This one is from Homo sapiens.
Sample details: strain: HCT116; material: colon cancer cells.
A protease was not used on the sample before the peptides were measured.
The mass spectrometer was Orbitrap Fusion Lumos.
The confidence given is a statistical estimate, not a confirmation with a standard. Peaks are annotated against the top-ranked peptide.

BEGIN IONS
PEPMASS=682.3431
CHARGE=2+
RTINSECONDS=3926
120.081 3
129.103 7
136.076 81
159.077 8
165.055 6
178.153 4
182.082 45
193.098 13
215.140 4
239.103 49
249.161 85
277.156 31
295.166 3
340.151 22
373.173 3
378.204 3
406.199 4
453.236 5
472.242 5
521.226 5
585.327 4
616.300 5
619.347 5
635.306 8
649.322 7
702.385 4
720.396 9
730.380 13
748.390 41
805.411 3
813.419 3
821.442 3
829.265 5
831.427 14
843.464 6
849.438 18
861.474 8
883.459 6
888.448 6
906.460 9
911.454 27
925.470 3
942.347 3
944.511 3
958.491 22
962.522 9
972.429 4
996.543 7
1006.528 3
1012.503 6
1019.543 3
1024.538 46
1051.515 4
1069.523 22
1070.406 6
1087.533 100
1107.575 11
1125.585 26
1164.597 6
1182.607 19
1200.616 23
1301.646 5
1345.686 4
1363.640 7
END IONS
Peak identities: 182.082 is y1 +Y; 239.103 is y2 +G; 340.151 is y3 +T; 453.236 is y4 +L; 616.300 is y5 +Y; 843.464 is y7 +KV; 958.491 is y8 +D; 1087.533 is y9 +E; 1200.616 is y10 +L; 277.156 is b2 +YL; 406.199 is b3 +E; 521.226 is b4 +D; 649.322 is b5 +K; 748.390 is b6 +V; 911.454 is b7 +Y; 1024.538 is b8 +L; 1125.585 is b9 +T; 1182.607 is b10 +G; 1069.523 is y9-18; 730.380 is b6-18; 1006.528 is b8-18; 1107.575 is b9-18; 1164.597 is b10-18; 249.161 is a2; 378.204 is a3; 720.396 is a6; 883.459 is a7; 996.543 is a8; 159.077 is TG internal; 215.140 is LT internal; 373.173 is EDK internal; 472.242 is EDKV internal; 136.076 is imm Y
Assignment: YLEDKVYLTGY
Confidence: confident, 99%
Modifications: none; Precursor mass error: +0.7 ppm; Share of listed intensity explained: 80%; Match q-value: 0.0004; Protein match: Eukaryotic translation elongation factor 1 epsilon-1 (EEF1E1, O43324); Location: 101-111; Protein's organism: Homo sapiens; Neutral mass: 1362.672 Da; Stretches of unproven order: none